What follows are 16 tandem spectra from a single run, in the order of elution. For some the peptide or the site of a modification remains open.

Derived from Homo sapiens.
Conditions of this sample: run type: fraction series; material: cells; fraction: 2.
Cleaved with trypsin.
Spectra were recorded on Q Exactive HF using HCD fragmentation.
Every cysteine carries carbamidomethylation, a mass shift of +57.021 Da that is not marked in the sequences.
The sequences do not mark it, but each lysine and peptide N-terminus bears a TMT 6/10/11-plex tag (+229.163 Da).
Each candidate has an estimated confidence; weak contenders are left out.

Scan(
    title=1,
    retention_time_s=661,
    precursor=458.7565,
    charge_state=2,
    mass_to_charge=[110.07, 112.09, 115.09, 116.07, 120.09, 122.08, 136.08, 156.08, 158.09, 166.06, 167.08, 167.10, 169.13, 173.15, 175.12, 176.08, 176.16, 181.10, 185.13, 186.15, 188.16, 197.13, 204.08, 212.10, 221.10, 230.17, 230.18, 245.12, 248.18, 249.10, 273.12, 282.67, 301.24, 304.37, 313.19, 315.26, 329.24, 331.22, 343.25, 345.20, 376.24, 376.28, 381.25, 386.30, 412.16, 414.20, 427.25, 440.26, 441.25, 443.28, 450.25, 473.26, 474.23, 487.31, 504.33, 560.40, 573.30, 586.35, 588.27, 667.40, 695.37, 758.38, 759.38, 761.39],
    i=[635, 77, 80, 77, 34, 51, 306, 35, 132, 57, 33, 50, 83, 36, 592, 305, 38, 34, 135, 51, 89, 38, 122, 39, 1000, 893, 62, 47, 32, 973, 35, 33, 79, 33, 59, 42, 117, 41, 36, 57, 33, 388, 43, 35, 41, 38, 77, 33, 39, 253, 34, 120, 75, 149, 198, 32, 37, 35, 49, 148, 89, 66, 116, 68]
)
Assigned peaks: no assignments
Call: unknown

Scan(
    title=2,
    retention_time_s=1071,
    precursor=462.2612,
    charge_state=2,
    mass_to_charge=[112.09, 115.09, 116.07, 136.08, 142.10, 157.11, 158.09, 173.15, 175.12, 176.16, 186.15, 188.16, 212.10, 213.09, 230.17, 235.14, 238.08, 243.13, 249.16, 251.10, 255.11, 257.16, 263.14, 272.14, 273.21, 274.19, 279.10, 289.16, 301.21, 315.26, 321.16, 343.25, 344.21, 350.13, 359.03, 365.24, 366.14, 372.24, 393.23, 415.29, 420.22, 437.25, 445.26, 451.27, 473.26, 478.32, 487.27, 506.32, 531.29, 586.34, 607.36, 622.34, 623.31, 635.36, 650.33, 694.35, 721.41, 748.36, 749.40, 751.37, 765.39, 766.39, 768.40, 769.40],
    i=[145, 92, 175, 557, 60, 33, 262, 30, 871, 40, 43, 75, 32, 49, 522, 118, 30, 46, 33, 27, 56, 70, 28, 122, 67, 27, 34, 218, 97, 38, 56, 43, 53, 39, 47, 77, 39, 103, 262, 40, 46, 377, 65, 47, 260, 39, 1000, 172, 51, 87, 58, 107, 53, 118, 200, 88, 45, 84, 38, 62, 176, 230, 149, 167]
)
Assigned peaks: no assignments
Call: unidentified

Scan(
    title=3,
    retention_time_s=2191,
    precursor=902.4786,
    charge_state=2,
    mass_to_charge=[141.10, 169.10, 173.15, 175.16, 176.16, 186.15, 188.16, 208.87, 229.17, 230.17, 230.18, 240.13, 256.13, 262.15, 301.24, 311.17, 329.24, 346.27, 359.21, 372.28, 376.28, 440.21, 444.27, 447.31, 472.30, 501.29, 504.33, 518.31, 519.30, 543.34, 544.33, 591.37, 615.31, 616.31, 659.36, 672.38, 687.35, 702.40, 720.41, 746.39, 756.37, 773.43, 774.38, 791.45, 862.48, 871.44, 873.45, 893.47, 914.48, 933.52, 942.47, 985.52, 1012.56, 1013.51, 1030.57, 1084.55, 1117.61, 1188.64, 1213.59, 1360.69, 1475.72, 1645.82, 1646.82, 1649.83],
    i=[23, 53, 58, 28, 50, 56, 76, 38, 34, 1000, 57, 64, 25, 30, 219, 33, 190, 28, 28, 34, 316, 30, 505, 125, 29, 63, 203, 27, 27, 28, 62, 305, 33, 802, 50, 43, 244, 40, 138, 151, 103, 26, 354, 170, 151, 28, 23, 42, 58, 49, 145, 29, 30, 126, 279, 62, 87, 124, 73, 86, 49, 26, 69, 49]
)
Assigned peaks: no assignments
Call: no peptide assigned

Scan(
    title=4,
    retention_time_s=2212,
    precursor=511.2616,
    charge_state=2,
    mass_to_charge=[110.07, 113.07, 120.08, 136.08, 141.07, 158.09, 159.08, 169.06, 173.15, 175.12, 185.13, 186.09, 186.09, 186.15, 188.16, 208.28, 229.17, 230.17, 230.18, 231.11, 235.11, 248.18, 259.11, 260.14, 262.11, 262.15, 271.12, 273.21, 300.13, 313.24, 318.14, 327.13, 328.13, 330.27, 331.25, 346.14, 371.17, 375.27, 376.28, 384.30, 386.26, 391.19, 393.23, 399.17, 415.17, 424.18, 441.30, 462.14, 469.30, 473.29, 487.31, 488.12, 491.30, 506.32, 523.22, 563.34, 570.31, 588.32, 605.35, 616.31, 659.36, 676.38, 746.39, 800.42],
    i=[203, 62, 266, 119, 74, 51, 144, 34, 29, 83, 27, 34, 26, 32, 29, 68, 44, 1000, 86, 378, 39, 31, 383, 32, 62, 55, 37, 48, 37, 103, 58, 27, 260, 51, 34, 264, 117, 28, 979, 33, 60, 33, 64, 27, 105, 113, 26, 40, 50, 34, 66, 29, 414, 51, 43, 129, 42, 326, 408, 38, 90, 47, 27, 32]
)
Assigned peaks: no assignments
Call: no confident match

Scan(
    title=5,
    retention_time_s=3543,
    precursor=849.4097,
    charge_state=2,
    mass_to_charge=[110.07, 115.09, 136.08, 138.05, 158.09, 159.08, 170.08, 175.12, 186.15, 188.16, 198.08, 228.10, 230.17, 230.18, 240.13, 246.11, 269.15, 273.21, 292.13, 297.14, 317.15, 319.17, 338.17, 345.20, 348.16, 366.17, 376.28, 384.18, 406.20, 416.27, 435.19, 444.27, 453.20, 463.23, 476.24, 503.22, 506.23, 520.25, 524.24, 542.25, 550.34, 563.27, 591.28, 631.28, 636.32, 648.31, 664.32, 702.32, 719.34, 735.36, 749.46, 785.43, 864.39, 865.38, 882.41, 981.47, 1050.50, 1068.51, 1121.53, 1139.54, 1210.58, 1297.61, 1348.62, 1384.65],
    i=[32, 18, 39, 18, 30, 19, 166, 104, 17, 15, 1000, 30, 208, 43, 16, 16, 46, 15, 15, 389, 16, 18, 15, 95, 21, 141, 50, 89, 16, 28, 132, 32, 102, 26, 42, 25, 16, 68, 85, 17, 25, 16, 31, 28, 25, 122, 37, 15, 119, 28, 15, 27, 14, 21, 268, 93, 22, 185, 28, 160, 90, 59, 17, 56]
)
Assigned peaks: no assignments
Call: no reliable match

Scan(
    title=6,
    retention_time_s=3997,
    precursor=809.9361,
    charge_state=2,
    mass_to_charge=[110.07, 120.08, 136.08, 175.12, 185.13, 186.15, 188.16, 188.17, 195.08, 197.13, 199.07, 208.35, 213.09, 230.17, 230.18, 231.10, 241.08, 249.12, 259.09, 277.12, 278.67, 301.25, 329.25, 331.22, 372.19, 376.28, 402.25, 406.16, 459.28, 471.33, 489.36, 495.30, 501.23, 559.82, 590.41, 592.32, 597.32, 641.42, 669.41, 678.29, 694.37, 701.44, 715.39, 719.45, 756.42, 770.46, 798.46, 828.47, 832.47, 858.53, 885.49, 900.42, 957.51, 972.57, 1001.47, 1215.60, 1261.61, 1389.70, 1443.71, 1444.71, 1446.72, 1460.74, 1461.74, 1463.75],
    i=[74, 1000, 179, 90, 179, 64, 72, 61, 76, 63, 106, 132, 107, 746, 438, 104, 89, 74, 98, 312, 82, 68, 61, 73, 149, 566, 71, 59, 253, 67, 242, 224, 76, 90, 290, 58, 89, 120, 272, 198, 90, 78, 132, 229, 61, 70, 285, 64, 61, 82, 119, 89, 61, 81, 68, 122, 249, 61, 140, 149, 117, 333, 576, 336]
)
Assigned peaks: no assignments
Call: none found

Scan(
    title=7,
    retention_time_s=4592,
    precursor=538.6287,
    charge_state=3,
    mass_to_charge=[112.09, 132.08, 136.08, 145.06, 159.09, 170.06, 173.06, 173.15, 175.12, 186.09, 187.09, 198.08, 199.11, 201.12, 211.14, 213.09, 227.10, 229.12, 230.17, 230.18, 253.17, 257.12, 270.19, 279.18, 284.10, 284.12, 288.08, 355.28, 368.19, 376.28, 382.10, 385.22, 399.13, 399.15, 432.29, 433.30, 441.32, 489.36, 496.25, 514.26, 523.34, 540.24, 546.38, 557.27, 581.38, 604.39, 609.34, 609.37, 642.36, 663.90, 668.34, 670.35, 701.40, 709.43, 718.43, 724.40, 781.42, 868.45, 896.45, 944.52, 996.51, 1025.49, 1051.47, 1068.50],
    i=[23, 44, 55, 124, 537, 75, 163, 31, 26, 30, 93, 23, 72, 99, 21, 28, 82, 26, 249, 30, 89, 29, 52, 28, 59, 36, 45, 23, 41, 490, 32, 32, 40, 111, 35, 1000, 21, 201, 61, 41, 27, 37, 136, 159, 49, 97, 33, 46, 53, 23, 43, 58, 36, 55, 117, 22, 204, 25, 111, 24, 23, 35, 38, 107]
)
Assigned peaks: no assignments
Call: no peptide assigned

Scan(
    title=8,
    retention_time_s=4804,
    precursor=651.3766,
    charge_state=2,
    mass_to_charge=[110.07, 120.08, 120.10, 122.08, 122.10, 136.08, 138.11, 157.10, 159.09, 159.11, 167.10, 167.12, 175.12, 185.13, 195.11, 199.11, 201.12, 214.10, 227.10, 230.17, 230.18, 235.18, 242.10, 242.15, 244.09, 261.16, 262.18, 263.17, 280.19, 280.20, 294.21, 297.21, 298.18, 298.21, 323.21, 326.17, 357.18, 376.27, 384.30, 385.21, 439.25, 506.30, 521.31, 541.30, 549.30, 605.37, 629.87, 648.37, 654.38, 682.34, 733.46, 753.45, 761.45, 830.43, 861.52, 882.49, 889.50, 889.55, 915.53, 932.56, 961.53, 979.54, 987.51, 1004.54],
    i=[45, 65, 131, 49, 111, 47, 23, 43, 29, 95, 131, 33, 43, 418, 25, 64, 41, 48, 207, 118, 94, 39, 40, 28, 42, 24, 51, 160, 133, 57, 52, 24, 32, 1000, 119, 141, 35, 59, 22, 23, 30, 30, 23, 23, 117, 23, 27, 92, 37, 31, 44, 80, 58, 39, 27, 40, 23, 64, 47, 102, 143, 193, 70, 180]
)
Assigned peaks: no assignments
Call: unknown

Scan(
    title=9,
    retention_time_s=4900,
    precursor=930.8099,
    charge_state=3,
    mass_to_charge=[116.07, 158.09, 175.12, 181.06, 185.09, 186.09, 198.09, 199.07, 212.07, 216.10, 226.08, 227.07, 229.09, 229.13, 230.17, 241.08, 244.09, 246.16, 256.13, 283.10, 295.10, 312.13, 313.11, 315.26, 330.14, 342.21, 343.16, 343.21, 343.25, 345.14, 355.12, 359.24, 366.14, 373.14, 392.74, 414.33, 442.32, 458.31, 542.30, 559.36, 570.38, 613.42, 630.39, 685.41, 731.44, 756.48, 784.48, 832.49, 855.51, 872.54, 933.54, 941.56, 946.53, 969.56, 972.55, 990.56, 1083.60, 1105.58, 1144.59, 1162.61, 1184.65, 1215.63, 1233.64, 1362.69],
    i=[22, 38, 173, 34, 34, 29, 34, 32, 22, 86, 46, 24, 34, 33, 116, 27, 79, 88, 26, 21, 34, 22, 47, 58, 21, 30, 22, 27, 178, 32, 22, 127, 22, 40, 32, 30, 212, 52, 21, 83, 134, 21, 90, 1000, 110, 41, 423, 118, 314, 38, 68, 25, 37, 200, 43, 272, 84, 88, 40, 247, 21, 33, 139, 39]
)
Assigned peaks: no assignments
Call: unknown

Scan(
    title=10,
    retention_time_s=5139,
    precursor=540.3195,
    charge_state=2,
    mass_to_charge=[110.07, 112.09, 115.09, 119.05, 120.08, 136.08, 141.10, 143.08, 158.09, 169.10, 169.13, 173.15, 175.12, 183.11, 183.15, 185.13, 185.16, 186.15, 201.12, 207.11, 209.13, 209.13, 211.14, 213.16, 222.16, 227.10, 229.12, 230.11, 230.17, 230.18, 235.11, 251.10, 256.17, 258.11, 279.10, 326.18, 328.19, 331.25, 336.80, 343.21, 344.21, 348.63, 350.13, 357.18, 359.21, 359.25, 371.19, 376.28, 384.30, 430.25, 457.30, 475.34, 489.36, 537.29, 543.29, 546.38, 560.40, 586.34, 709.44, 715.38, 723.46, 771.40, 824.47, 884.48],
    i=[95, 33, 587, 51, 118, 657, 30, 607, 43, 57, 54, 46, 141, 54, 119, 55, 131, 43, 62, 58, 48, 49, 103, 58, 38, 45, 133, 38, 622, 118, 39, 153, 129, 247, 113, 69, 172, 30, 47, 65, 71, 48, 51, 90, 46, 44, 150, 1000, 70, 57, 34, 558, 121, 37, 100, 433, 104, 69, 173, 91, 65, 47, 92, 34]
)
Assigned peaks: no assignments
Call: unknown

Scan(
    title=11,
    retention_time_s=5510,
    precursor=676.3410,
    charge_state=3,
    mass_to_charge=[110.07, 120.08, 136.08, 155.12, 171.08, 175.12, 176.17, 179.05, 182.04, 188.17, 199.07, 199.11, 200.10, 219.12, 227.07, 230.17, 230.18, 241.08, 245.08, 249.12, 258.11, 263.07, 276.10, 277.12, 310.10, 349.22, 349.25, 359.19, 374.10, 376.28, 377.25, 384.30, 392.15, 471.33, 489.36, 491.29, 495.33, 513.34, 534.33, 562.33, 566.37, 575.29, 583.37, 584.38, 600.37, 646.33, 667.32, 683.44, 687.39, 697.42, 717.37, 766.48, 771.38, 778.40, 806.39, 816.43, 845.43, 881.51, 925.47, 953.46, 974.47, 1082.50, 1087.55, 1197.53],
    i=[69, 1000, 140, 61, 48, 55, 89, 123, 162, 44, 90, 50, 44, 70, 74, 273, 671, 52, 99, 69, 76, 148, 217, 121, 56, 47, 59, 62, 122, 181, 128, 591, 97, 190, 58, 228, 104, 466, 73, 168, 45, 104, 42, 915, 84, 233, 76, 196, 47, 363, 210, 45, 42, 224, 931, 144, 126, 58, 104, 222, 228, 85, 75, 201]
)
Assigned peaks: no assignments
Call: no reliable match

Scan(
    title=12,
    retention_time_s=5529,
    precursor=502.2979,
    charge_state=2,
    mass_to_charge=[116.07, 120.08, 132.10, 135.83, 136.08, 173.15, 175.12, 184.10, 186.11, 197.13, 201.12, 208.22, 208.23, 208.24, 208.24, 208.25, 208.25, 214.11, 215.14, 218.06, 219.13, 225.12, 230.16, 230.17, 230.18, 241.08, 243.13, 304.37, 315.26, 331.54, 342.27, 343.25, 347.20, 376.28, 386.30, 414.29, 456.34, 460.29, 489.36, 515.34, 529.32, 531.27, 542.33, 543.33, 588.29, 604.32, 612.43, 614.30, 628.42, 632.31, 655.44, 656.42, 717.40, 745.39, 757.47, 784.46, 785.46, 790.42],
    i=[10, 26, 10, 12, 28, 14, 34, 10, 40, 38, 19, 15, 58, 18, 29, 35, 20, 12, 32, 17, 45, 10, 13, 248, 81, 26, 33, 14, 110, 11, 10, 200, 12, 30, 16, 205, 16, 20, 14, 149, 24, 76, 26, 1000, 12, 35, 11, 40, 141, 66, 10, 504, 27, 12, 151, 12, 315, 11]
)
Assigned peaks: no assignments
Call: unidentified

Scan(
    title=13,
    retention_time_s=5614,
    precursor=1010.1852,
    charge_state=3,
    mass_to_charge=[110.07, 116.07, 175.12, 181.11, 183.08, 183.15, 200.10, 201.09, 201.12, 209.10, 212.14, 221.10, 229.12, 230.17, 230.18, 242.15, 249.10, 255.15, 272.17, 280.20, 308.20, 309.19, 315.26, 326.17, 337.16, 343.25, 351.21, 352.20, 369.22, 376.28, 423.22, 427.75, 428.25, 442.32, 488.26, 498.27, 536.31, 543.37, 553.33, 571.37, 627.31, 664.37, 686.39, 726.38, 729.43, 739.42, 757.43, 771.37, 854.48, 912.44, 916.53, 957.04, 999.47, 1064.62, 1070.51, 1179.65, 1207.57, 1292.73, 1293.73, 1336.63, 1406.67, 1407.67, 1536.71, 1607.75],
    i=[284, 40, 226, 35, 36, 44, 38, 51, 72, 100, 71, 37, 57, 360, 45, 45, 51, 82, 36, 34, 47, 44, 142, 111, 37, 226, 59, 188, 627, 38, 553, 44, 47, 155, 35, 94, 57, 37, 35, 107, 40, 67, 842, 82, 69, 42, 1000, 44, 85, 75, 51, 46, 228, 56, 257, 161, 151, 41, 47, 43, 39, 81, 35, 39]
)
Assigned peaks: no assignments
Call: unassigned

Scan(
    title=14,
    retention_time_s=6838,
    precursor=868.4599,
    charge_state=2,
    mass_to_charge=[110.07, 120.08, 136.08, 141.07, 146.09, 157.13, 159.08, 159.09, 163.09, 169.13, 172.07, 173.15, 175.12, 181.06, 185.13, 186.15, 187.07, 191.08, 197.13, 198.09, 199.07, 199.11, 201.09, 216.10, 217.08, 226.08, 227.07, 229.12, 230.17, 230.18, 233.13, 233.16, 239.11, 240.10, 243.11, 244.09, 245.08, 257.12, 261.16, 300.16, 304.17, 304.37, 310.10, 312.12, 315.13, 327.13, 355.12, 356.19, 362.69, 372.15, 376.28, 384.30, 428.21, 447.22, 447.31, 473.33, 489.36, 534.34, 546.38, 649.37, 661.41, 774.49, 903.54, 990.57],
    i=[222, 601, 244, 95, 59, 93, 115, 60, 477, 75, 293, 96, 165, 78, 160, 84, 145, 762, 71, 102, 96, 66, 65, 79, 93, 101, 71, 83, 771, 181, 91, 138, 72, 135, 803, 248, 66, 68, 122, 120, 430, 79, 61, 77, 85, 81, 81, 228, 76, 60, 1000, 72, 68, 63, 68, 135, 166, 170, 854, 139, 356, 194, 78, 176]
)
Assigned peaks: no assignments
Call: unknown

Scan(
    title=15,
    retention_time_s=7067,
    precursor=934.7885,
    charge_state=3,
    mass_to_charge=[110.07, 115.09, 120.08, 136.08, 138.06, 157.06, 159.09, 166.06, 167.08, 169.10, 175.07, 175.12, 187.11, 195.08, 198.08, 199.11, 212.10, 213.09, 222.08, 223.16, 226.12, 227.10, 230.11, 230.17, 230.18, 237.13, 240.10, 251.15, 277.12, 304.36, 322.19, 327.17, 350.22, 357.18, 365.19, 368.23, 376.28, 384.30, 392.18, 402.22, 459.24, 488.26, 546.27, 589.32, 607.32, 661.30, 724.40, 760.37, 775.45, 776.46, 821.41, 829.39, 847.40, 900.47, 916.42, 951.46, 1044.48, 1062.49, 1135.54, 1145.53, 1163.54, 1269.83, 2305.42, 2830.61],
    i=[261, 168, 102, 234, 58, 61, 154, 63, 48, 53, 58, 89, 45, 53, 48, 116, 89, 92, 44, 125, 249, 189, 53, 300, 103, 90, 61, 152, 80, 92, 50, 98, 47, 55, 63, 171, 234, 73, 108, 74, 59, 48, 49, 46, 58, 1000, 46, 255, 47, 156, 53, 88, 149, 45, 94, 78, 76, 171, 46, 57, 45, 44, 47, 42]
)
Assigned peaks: no assignments
Call: not identified

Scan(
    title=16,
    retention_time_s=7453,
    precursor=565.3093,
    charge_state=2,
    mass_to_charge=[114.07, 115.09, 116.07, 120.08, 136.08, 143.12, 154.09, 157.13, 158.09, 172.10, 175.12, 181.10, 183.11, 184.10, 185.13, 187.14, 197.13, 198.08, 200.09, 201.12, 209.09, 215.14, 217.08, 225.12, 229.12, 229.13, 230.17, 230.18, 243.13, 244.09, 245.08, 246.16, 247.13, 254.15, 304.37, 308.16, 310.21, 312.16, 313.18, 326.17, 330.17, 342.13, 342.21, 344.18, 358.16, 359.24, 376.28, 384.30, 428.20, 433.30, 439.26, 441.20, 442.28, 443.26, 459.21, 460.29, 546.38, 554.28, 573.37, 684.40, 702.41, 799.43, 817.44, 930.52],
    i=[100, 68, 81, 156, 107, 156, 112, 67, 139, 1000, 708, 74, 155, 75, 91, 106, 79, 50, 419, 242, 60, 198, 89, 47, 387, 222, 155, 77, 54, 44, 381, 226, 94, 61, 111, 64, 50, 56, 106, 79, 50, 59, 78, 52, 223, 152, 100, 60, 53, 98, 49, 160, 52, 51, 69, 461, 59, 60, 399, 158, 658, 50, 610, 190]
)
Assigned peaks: no assignments
Call: unassigned